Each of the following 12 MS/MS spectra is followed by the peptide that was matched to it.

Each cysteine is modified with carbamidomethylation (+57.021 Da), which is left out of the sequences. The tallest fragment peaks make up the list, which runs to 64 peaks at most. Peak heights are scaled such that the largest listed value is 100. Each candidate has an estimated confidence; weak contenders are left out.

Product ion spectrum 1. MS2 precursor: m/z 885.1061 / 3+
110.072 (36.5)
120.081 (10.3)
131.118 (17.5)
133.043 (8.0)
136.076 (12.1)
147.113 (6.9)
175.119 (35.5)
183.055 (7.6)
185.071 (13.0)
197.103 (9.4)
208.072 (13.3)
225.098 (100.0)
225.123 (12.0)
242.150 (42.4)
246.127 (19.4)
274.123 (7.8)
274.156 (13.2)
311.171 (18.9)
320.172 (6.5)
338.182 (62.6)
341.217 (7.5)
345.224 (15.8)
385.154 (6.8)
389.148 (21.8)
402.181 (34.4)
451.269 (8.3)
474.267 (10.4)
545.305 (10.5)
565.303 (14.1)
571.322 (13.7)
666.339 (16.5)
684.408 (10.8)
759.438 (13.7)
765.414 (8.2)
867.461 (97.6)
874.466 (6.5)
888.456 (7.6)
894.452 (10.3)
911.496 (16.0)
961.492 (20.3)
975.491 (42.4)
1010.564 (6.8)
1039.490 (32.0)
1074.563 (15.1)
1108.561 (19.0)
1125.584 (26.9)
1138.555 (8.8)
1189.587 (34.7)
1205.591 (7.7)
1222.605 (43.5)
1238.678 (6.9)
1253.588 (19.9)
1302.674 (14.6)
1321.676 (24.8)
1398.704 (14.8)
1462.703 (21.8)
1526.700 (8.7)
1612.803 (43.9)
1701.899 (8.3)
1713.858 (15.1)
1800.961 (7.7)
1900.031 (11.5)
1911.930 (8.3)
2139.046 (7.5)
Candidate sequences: {"SHLLNIM(ox)DTPGHVNFSDEVTAALR": "very strong"}
Labelled peaks:
110.072  H immonium
120.081  F immonium
175.119  y1
197.103  a2
225.098  b2
274.156  b5-H2O++
320.172  b3-H2O
338.182  b3
341.217  int LLN
451.269  b4
565.303  b5
759.438  y7
874.466  y8
961.492  y9
1074.563  b10-CH4SO
1108.561  y10
1138.555  b10
1205.591  y11-NH3
1222.605  y11
1321.676  y12
1612.803  y15
1713.858  y16
1911.930  y18-CH4SO
2139.046  y20-CH4SO

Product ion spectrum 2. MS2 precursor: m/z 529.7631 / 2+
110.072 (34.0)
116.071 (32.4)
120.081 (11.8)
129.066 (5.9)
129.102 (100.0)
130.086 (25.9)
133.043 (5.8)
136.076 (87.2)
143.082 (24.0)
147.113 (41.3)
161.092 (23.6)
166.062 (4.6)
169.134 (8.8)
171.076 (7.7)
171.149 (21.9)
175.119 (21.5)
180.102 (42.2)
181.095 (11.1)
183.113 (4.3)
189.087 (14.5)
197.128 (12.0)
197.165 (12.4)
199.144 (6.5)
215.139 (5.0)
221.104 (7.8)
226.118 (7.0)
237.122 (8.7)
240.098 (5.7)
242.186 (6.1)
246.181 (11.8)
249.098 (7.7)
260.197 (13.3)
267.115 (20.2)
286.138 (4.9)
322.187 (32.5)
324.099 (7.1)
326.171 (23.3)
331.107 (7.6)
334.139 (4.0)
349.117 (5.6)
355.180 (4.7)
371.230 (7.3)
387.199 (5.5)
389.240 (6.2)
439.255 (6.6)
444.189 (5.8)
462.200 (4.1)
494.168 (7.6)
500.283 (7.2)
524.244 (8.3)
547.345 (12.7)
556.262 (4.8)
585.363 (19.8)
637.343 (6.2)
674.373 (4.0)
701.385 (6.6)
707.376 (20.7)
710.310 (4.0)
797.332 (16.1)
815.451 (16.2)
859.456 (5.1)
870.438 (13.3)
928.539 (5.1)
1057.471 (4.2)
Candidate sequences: {"STYCSTIVK": "very strong"}
Labelled peaks:
129.102  y1-H2O
130.086  y1-NH3
133.043  C(cam) immonium
136.076  Y immonium
147.113  y1
161.092  a2
171.076  b2-H2O
189.087  b2
246.181  y2
331.107  int CST-H2O
334.139  b3-H2O
349.117  int CST
462.200  int CSTI
494.168  b4-H2O
547.345  y5
707.376  y6
870.438  y7

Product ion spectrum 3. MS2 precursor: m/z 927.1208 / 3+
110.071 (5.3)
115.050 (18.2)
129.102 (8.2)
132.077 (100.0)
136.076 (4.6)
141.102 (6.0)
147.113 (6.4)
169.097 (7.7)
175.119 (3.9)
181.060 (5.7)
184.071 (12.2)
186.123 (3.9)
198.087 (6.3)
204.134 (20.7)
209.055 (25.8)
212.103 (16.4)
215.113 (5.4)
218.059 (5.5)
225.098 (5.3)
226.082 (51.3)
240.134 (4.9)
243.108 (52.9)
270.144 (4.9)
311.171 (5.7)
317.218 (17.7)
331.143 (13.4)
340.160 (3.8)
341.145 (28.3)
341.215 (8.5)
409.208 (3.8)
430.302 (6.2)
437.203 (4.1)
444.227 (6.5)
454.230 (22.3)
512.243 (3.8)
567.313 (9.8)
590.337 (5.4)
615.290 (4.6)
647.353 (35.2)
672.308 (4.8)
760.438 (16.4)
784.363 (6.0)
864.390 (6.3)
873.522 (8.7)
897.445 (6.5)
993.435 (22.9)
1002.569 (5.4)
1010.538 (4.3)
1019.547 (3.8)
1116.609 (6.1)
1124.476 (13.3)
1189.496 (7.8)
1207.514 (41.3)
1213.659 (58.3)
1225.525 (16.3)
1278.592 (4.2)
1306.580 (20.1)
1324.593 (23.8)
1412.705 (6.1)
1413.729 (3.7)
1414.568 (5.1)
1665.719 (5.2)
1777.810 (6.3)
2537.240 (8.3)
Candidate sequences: {"NQPATNQQSHEMTVPNELIGCIIGK": "very strong"}
Labelled peaks:
110.071  H immonium
129.102  y1-H2O
147.113  y1
186.123  y2-H2O
204.134  y2
215.113  a2
225.098  b2-H2O
226.082  b2-NH3
243.108  b2
270.144  int PAT
311.171  int VPN
317.218  y3
331.143  int IGC
340.160  b3
341.145  int PNE
430.302  y4
444.227  int LIGC
454.230  int PNEL
512.243  b5
567.313  int PNELI
590.337  y5
647.353  y6
760.438  y7
864.390  b8-H2O
873.522  y8
897.445  y16-NH3++
1002.569  y9
1116.609  y10
1213.659  y11
2537.240  y23

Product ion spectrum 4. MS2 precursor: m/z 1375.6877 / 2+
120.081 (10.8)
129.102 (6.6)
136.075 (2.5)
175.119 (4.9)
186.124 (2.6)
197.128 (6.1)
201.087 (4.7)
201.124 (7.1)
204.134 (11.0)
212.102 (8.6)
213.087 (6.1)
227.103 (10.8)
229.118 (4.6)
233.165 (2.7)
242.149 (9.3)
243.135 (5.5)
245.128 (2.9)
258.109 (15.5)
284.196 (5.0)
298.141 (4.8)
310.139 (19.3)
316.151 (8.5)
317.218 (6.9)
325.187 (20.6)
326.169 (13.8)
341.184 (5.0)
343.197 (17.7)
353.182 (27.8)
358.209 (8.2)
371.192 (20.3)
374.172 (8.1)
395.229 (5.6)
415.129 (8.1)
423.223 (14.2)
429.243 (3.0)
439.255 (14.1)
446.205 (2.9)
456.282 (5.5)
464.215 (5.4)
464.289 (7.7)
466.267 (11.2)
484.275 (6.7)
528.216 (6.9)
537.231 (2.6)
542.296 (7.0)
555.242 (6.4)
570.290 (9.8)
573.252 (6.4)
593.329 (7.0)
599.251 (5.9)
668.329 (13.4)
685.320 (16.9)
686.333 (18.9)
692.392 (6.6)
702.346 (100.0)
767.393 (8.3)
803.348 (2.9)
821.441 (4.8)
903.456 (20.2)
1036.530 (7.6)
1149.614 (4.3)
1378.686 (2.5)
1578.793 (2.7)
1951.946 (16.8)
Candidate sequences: {"EAGLLSDIPEFSLNDLNTEVEFLGK": "very strong"}
Labelled peaks:
120.081  F immonium
129.102  y1-H2O
186.124  y2-H2O
201.087  b2
204.134  y2
242.149  int AGL
258.109  b3
284.196  int GLL
298.141  int LSD-H2O
316.151  int LSD
317.218  y3
326.169  int DIP
343.197  a4
353.182  b4-H2O
371.192  b4
374.172  int PEF
456.282  a5
464.289  y4
466.267  b5-H2O
484.275  b5
593.329  y5
668.329  b7-H2O
686.333  b7
692.392  y6
821.441  y7
1036.530  y9
1149.614  y10
1378.686  y12
1578.793  y14
1951.946  y17

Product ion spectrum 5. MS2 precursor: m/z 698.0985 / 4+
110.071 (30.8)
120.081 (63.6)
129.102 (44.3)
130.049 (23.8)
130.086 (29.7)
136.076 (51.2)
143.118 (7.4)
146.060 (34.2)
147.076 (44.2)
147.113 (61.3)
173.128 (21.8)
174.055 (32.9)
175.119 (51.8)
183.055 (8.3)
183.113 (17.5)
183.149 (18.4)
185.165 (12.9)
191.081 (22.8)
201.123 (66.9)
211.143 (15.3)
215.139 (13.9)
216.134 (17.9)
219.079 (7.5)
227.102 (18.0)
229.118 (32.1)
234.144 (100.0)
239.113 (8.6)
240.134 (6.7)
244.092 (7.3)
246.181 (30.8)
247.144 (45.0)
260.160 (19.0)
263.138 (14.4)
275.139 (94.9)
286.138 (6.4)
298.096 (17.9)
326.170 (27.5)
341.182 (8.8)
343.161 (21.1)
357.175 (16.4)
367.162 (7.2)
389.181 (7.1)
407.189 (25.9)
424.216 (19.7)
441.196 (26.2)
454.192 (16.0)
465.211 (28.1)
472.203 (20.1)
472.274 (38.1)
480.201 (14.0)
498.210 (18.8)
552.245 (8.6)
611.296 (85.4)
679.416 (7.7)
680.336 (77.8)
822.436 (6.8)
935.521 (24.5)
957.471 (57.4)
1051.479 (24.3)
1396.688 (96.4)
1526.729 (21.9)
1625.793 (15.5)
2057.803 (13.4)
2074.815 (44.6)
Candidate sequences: {"CHSLLPLDDIVSMITHPDCIPEVK": "strong"}
Labelled peaks:
110.071  H immonium
129.102  y1-H2O
130.086  y1-NH3
147.113  y1
246.181  y2
298.096  b2
326.170  int PLD
441.196  int PLDD
472.274  y4
480.201  b4-H2O
498.210  b4
611.296  b5
957.471  y8
1051.479  b9
1526.729  y13
1625.793  y14

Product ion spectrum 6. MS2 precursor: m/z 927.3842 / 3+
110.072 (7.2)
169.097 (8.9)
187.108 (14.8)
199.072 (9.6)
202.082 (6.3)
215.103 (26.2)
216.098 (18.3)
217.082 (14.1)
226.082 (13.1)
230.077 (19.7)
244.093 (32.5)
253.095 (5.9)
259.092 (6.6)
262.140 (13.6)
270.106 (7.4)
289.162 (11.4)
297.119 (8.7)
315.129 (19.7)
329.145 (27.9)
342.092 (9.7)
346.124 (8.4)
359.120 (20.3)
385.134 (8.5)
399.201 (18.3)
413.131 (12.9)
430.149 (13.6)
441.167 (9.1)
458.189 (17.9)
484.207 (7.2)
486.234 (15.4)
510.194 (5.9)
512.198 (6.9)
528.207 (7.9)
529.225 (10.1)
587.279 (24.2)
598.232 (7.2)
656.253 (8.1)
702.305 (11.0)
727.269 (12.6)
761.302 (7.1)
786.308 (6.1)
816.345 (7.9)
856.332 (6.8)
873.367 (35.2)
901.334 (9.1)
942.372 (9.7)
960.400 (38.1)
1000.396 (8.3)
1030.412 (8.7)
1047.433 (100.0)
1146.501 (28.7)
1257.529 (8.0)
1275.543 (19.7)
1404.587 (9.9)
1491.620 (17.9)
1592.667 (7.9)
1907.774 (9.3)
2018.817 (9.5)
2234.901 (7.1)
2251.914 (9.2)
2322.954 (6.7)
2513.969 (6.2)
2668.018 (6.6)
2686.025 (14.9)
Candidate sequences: {"VDNEASEQSNNTSEEVSSGNDTSHDK": "very strong"}
Labelled peaks:
110.072  H immonium
187.108  a2
199.072  int SE-H2O
202.082  int SN
215.103  b2
216.098  int QS
217.082  int SE
226.082  int NE-H2O
230.077  int DN
244.093  int NE
253.095  int HD
259.092  int EE
262.140  y2
297.119  int NEA-H2O
315.129  int NEA
329.145  b3
346.124  int SEE
359.120  int DNE
399.201  y3
458.189  b4
486.234  y4
512.198  b5-NH3
529.225  b5
587.279  y5
702.305  y6
816.345  y7
856.332  b8-NH3
942.372  b9-H2O
960.400  b9
1030.412  y10-NH3
1047.433  y10
1146.501  y11
1257.529  y12-H2O
1275.543  y12
1404.587  y13
1491.620  y14
1592.667  y15
1907.774  b18
2018.817  y19-NH3
2234.901  y21-NH3
2251.914  y21
2322.954  y22

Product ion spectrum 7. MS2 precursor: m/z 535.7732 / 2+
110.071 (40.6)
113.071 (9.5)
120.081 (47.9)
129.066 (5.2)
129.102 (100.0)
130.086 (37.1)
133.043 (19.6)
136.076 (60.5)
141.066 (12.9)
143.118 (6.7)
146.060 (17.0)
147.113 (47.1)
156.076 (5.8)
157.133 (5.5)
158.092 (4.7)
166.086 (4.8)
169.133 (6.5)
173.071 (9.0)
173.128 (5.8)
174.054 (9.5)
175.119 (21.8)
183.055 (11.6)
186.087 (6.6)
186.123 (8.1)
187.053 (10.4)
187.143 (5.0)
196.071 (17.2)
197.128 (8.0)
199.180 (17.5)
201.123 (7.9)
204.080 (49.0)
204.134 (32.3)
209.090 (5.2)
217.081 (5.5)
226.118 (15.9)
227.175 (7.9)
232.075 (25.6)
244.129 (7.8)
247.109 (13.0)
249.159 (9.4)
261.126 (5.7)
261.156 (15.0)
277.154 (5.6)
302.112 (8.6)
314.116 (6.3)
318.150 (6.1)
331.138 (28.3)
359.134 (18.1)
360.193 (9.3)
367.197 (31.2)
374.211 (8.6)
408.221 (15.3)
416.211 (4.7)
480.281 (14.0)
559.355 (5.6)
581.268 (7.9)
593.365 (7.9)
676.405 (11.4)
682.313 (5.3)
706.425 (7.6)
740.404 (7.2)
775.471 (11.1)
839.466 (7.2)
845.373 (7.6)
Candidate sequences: {"CAVM(ox)LLYGK": "very strong"}
Labelled peaks:
129.102  y1-H2O
130.086  y1-NH3
133.043  a1
136.076  Y immonium
147.113  y1
186.123  y2-H2O
204.080  a2
204.134  y2
232.075  b2
318.150  int AVM(ox)
360.193  int VM(ox)L
367.197  y3
374.211  int M(ox)LL
480.281  y4
593.365  y5
676.405  y6-CH4SO
740.404  y6
775.471  y7-CH4SO
839.466  y7

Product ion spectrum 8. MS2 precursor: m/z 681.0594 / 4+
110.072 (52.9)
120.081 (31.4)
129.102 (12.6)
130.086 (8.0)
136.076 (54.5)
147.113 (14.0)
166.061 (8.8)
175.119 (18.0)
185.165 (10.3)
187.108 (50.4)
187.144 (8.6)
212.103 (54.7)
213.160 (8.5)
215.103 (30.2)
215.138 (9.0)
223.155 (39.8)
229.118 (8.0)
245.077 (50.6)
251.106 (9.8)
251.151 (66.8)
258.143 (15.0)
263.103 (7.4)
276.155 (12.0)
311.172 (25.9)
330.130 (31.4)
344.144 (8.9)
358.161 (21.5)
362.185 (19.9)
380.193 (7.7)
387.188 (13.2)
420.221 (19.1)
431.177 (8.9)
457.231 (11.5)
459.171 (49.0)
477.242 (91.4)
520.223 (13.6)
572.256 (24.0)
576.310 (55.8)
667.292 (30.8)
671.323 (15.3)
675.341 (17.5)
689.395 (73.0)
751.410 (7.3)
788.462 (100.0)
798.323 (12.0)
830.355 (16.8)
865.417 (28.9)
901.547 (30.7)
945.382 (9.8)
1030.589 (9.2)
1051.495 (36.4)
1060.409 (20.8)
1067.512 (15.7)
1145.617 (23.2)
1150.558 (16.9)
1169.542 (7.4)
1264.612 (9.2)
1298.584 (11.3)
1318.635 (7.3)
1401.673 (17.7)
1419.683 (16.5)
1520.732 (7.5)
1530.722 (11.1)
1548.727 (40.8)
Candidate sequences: {"HLESTDDLRPPGTELDDYFDEEK": "very strong"}
Labelled peaks:
110.072  H immonium
120.081  F immonium
129.102  y1-H2O
130.086  y1-NH3
136.076  Y immonium
147.113  y1
223.155  a2
251.151  b2
258.143  y2-H2O
276.155  y2
344.144  int DDL
358.161  int ELD
362.185  b3-H2O
380.193  b3
387.188  y3-H2O
520.223  y4
667.292  y5
798.323  b7
830.355  y6
945.382  y7
1060.409  y8
1067.512  b9
1318.635  b12
1401.673  b13-H2O
1419.683  b13
1520.732  a14
1530.722  b14-H2O
1548.727  b14

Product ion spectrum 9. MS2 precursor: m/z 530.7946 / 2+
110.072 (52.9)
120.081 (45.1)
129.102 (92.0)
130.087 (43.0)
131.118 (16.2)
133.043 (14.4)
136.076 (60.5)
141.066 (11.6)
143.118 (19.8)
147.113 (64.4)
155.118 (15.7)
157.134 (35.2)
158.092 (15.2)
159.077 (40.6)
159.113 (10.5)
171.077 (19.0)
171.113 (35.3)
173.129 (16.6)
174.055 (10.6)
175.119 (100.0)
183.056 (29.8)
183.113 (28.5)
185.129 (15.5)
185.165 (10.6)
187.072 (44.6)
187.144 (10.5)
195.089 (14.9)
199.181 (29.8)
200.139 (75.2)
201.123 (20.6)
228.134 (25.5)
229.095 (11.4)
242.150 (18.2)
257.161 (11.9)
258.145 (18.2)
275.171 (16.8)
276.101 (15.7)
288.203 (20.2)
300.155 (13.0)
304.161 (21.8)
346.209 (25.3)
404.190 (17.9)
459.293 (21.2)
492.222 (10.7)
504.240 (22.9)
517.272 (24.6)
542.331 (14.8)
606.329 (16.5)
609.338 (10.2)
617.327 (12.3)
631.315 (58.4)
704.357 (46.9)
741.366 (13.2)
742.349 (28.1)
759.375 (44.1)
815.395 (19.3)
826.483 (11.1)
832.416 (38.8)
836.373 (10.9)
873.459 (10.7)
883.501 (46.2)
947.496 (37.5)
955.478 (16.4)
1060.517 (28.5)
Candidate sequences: {"IGGNLM(ox)LAQK": "very strong"}
Labelled peaks:
129.102  y1-H2O
130.087  y1-NH3
143.118  a2
147.113  y1
171.113  b2
200.139  a3
228.134  b3
229.095  int GGN
257.161  y2-H2O
258.145  y2-NH3
275.171  y2
346.209  y3
459.293  y4
542.331  y5-CH4SO
606.329  y5
826.483  y8-CH4SO
873.459  y8-NH3
883.501  y9-CH4SO
947.496  y9

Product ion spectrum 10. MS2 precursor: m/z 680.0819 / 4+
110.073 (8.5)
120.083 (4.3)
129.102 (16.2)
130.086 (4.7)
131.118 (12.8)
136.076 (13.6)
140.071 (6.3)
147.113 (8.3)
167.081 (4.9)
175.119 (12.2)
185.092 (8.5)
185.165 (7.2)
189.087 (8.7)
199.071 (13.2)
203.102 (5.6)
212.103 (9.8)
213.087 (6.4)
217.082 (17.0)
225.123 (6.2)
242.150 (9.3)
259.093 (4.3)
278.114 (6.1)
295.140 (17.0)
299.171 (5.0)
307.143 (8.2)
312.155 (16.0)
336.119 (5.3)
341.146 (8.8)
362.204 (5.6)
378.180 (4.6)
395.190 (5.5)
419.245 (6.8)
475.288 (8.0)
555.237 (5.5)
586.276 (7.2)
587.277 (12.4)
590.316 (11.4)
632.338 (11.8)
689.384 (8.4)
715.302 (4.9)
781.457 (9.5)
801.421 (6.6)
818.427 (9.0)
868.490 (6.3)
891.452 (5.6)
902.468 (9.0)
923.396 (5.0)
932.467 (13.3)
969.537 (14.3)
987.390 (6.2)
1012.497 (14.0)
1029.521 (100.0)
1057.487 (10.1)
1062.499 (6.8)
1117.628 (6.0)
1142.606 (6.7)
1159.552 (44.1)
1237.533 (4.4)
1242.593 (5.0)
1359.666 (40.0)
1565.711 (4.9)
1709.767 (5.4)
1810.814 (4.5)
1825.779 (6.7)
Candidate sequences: {"IQGLYEDHTLQIM(ox)PCTSSHTTIR": "strong"}
Labelled peaks:
110.073  H immonium
136.076  Y immonium
175.119  y1
225.123  b2-NH3
242.150  b2
299.171  b3
801.421  y7
902.468  y8
1057.487  b9
1062.499  y9
1159.552  y10
1242.593  y11-CH4SO

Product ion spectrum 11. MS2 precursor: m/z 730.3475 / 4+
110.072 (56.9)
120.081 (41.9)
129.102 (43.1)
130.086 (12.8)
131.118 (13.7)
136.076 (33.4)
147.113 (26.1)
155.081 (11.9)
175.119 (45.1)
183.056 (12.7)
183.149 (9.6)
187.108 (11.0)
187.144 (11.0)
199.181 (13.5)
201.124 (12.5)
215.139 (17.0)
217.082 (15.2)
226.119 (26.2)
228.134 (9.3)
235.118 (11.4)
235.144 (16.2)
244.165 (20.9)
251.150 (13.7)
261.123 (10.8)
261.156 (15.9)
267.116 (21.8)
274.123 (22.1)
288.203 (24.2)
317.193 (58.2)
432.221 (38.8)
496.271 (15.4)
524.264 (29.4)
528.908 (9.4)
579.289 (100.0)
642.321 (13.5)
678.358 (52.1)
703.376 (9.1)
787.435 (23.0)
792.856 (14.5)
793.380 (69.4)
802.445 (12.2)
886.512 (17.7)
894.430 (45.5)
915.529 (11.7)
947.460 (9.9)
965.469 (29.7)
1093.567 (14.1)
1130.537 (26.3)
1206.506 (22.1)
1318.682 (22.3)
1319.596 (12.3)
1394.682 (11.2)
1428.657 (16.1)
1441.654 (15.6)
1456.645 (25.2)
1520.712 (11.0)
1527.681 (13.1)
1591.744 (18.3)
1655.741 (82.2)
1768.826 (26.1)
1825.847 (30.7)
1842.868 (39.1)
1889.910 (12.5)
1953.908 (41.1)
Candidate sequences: {"LCLHPHDM(ox)ADLHAGALGQATDVFDAAR": "very strong"}
Labelled peaks:
110.072  H immonium
120.081  F immonium
175.119  y1
217.082  int TD
235.118  int HP
251.150  int LH
274.123  b2
317.193  y3
432.221  y4
496.271  a4
524.264  b4
528.908  b14+++
579.289  y5
678.358  y6
792.856  b14++
793.380  y7
894.430  y8
947.460  y9-H2O
965.469  y9
1206.506  b10
1319.596  b11
1428.657  a12
1456.645  b12
1520.712  b14-CH4SO
1527.681  b13
1591.744  b15-CH4SO
1655.741  b15
1768.826  b16
1825.847  b17
1889.910  b18-CH4SO
1953.908  b18

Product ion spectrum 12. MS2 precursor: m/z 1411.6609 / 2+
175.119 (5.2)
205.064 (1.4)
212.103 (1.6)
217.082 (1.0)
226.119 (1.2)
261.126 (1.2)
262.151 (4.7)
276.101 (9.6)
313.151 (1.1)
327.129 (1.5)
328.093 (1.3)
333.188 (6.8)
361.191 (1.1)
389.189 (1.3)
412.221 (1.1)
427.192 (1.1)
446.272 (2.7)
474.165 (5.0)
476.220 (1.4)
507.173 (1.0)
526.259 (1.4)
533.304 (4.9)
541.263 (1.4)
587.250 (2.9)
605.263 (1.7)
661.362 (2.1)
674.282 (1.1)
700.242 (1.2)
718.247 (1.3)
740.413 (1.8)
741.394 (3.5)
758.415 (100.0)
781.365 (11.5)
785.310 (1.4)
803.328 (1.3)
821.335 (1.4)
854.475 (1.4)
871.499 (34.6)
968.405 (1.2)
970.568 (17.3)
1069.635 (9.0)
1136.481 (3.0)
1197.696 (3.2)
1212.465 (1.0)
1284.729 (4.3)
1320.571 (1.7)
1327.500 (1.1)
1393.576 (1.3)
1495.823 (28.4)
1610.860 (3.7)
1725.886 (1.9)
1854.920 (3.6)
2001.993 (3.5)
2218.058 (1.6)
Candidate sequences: {"AGM(ox)LSESEFEDDPNSQVVLPQSLASR": "very strong"}
Labelled peaks:
175.119  y1
205.064  int GM(ox)
212.103  b3-CH4SO
217.082  int SE
226.119  int PQ
261.126  int M(ox)L
262.151  y2
276.101  b3
313.151  int PQS
327.129  int DPN
333.188  y3
361.191  a4
389.189  b4
412.221  b5-CH4SO
427.192  int PNSQ
446.272  y4
476.220  b5
507.173  int FEDD
526.259  int PNSQV
533.304  y5
541.263  b6-CH4SO
587.250  b6-H2O
605.263  b6
661.362  y6
674.282  b7-H2O
741.394  y7-NH3
758.415  y7
803.328  b8-H2O
821.335  b8
854.475  y8-NH3
871.499  y8
968.405  b9
970.568  y9
1069.635  y10
1197.696  y11
1212.465  b11
1284.729  y12
1327.500  b12
1495.823  y14
1610.860  y15
1725.886  y16
1854.920  y17
2001.993  y18
2218.058  y20

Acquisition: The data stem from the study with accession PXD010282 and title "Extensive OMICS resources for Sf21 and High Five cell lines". The study covers Spodoptera frugiperda and Trichoplusia ni. Protease: trypsin. Fragment peaks have been charge-reduced to 1+ wherever their charge could be determined.